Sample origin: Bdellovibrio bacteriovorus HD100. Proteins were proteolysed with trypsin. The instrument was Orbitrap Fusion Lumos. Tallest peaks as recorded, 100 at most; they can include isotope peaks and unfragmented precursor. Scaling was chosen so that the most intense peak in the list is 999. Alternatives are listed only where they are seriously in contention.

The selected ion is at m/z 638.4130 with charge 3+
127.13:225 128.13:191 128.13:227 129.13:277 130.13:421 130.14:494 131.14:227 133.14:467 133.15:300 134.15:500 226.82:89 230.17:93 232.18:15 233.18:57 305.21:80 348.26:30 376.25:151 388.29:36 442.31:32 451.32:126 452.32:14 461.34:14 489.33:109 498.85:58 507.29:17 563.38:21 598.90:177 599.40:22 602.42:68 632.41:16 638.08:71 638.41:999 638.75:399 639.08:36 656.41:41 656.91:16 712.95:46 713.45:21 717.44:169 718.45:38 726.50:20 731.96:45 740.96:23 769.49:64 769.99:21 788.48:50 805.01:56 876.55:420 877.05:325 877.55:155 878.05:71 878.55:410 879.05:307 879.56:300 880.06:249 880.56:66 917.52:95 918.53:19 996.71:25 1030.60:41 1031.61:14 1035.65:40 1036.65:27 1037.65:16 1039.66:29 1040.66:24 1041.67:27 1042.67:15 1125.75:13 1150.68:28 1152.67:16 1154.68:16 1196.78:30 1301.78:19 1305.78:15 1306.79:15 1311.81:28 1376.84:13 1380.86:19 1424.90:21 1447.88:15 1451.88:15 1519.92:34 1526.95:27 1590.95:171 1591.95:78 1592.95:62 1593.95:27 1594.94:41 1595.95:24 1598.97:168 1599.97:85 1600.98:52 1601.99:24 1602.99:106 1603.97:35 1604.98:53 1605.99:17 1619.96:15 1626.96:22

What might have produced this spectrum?
[TMTpro]-ALLDAELK[TMTpro]K[TMTpro]
Match confidence: 99%

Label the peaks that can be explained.
reporter ion	127.13
reporter ion	128.13
reporter ion	128.13
reporter ion	129.13
reporter ion	130.13
reporter ion	130.14
reporter ion	131.14
reporter ion	133.14
reporter ion	133.15
reporter ion	134.15
cleaved tag	305.21
a1	348.26
b1	376.25
y2²⁺	442.31
y1	451.32
y1+i	452.32
a2	461.34
b2	489.33
y3²⁺	498.85
y4²⁺	563.38
y5²⁺	598.90
y5²⁺+i	599.40
b3	602.42
prec-H2O³⁺	632.41
prec³⁺	638.41
prec³⁺+i	638.75
prec³⁺+2i	639.08
y6²⁺	656.41
y6²⁺+i	656.91
y7²⁺	712.95
y7²⁺+i	713.45
b4	717.44
b4+i	718.45
b8²⁺	731.96
y8²⁺	769.49
y8²⁺+i	769.99
b5	788.48
b6	917.52
b6+i	918.53
y3	996.71
b7	1030.60
b7+i	1031.61
y4	1125.75
y5	1196.78
y6	1311.81
y7	1424.90

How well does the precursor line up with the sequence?
A theoretical m/z of 638.4132 puts the error at -0.4 ppm.

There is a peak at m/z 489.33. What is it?
The ion at m/z 489.33 is b2, corresponding to the first 2 residues (AL), charge 1+.